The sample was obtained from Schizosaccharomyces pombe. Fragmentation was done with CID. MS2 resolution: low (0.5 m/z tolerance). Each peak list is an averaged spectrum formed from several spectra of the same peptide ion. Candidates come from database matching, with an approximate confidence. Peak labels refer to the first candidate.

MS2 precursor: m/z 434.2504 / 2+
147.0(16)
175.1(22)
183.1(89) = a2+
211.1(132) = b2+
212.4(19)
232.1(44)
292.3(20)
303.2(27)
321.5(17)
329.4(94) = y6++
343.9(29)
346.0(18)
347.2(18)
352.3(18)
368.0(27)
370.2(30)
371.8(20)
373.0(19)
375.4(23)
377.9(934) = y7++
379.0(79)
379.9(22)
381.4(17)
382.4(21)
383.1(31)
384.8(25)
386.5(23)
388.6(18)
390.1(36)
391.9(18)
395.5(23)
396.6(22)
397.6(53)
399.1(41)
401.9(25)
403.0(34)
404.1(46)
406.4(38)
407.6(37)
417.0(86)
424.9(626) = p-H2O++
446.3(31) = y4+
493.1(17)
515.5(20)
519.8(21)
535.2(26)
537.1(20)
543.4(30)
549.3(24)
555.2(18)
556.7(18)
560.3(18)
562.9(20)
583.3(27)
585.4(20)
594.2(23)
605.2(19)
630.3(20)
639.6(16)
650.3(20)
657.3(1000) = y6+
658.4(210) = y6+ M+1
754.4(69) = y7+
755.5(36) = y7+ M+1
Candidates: {"LPPNVAEK": "very likely"}
Matched intensity: 69%